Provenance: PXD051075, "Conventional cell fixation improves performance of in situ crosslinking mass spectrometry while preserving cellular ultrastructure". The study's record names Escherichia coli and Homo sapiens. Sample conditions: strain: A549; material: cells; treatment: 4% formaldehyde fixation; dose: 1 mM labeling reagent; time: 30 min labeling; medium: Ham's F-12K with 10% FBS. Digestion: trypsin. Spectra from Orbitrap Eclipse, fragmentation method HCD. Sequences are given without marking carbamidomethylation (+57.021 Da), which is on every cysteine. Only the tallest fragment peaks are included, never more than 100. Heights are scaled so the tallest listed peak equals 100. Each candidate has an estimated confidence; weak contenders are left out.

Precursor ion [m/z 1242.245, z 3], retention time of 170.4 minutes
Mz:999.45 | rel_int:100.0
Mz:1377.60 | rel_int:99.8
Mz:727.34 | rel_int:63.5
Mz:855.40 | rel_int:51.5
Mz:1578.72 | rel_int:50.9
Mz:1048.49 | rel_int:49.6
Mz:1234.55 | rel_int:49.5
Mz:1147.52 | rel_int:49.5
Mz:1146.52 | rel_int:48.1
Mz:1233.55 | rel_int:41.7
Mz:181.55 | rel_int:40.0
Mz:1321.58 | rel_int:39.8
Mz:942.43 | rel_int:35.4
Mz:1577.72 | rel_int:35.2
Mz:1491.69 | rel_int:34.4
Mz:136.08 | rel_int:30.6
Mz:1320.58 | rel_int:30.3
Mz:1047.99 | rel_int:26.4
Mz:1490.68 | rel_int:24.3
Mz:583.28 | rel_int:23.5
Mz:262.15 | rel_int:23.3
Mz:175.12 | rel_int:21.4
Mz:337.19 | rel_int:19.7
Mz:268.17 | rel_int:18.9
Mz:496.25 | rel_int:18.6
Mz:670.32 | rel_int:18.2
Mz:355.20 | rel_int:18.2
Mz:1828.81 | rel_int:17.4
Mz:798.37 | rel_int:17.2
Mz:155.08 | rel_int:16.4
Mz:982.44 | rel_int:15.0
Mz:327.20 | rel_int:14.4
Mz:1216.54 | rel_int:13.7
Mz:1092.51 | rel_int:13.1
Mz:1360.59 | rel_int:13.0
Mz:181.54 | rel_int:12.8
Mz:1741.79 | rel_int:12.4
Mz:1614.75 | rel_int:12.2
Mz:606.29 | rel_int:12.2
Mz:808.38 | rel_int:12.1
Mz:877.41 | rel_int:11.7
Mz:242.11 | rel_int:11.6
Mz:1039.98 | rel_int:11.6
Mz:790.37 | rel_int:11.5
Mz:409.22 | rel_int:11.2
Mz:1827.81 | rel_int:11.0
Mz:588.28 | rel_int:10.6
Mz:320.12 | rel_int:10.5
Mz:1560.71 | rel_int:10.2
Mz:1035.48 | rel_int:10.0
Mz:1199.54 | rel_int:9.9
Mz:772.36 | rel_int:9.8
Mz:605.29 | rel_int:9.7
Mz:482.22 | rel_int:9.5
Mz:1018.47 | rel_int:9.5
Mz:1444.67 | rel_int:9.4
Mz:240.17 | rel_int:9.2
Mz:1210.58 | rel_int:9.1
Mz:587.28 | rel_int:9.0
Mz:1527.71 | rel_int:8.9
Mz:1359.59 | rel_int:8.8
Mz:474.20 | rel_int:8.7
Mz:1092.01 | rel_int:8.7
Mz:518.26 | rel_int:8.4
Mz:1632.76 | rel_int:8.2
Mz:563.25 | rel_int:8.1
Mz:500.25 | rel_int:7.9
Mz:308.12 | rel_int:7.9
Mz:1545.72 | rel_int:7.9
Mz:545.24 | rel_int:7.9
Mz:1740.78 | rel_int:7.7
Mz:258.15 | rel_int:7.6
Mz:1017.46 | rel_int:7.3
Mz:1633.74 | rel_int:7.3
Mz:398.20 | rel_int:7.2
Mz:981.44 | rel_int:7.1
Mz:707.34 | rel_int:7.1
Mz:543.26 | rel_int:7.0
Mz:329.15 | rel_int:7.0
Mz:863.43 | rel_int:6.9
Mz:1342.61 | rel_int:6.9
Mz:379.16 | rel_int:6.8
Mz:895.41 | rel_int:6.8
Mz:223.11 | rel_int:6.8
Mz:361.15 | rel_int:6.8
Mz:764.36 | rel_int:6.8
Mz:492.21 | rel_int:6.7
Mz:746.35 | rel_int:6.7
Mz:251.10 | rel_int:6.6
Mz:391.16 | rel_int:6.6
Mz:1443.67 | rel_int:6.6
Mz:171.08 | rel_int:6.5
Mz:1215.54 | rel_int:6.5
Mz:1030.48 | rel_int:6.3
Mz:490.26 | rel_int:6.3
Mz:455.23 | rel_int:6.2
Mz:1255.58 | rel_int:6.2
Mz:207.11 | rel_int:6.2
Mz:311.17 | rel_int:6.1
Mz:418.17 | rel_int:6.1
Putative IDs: {"QNSGSTLTFNPSSMAVSFTSGSCQKQPQDASPPPK[+56.0262]": 0.35, "LNTNQNSLGPCRTGSNLAHSTPVDMPSRGQNEDR selected as M+1": 0.10}
Measured neutral mass: 3723.713 Da
Peak identities under the best match: 1741.79 (y33(2+)), 1199.54 (y34(3+)), 1147.52 (b11), 1234.55 (b12), 1321.58 (b13), 999.45 (y18-H2O(2+)), 1092.51 (y20-H2O(2+)), 1216.54 (b12-H2O)